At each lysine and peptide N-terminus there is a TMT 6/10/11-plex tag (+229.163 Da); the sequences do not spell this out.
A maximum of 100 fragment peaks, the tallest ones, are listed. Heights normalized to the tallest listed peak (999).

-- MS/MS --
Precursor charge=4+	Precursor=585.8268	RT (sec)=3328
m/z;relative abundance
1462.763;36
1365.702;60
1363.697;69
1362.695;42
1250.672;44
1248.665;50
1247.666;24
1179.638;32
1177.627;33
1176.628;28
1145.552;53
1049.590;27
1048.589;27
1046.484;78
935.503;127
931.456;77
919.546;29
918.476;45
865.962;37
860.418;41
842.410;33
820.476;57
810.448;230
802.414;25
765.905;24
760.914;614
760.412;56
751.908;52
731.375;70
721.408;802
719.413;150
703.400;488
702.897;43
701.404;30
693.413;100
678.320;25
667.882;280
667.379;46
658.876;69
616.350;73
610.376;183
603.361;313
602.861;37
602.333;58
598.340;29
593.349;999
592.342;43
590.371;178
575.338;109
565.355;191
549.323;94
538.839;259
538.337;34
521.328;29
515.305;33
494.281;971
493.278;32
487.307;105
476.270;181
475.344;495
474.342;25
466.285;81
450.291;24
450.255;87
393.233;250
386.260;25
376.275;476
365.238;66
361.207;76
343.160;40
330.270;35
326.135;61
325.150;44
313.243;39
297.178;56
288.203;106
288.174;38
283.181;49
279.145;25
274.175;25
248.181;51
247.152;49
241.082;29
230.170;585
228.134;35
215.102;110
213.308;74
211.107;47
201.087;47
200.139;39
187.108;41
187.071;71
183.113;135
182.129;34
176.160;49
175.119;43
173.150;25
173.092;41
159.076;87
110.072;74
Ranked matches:
  YTVQVDAEEKEDVK - 99%
Chemical formula: C95[13C]12H173N20[15N]3O34; Theoretical neutral mass: 2339.2829 Da; Precursor mass error: -2.0 ppm; Bonds covered: 13 of 13; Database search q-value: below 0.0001; Species: Equus caballus; Order not shown by the fragments: none
Assignments: {"593.35": "b_3", "494.28": "b_2", "721.41": "b_4", "760.91": "y_9++", "230.17": "cleaved tag", "475.34": "y_2", "703.40": "y_8++", "376.28": "y_1", "603.36": "y_6++", "667.88": "y_7++", "538.84": "y_5++", "393.23": "b_1", "810.45": "y_10++", "565.36": "a_3", "476.27": "b_2-H2O", "590.37": "y_3", "719.41": "y_4", "935.50": "b_6", "215.10": "internal-VD", "575.34": "b_3-H2O", "487.31": "internal-EK", "693.41": "a_4", "159.08": "internal-DA-CO", "466.29": "a_2", "616.35": "internal-EEK", "187.07": "internal-DA", "731.38": "internal-EKED", "658.88": "y_7-H2O++", "365.24": "a_1", "602.33": "internal-KED", "820.48": "b_5", "751.91": "y_9-H2O++", "201.09": "internal-AE", "918.48": "b_6-NH3", "173.09": "internal-AE-CO", "187.11": "internal-VD-CO", "343.16": "internal-QVD", "200.14": "internal-VQ-CO", "865.96": "y_11-NH3++", "228.13": "internal-VQ", "701.40": "y_4-H2O", "598.34": "internal-EEK-H2O"}

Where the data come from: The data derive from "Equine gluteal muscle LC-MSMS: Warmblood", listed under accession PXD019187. Species of origin: Equus caballus. The sample: strain: Warmblood; material: gluteus medius muscle; mixed groups: myofibrillar myopathy and control horses in one TMT10 set; extract: RIPA buffer protein extract, tryptic peptides. The protein sample was treated with trypsin for digestion. MS used: Q Exactive HF.